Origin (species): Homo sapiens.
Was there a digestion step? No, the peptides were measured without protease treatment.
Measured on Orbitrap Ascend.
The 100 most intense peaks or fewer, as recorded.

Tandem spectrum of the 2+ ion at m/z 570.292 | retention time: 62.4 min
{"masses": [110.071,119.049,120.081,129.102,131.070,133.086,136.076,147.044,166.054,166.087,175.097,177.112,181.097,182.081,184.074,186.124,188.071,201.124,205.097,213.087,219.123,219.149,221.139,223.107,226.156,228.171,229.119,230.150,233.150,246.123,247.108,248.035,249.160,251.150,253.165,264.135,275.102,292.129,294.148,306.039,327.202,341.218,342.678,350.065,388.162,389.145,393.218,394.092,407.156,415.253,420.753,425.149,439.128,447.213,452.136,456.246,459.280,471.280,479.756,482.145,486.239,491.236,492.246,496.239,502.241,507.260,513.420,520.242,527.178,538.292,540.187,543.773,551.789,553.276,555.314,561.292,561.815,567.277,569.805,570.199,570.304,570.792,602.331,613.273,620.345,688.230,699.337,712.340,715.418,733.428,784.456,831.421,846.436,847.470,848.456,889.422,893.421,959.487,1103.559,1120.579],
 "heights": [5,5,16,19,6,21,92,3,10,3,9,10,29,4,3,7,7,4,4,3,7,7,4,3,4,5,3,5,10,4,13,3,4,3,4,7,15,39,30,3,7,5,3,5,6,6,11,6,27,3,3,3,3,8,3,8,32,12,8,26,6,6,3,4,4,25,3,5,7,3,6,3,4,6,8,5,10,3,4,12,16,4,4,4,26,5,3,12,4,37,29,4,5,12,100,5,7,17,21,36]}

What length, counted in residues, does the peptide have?
The peptide has 9 residues.

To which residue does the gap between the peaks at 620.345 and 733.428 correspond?
The gap is 113.083, which matches leucine or isoleucine (L/I), residue mass 113.084.

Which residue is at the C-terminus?
M, that is, methionine.

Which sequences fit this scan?
1) YQDLLNVKM[Oxidation] (confidence 0.99)

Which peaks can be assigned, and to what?
  136.076 imm(Y)
  166.054 y1+
  201.124 internal DL-CO
  228.171 internal VK
  229.119 internal DL
  230.150 y2-CH4SO+
  264.135 a2+
  275.102 b2-NH3+
  292.129 b2+
  294.148 y2+
  327.202 internal LNV
  341.218 internal LLN
  389.145 b3-H2O+
  393.218 y3+
  407.156 b3+
  456.246 internal DLLN
  479.756 y8-H2O++
  492.246 a4+
  507.260 y4+
  520.242 b4+
  538.292 precursor-CH4SO++
  561.292 precursor-H2O++
  620.345 y5+
  733.428 y6+
  784.456 y7-CH4SO+
  846.436 b7+
  848.456 y7+
  959.487 y8-NH3+

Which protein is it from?
Alpha-internexin (INA, Q16352), residues 379 to 387; number of other genes with the same peptide: 5.

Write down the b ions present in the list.
b2, b3, b4 and b7.

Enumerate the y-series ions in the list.
y1, y2, y3, y4, y5, y6 and y7.

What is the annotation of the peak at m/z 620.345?
The ion at m/z 620.345 is y5+, corresponding to the last 5 residues (LNVKM), charge 1+.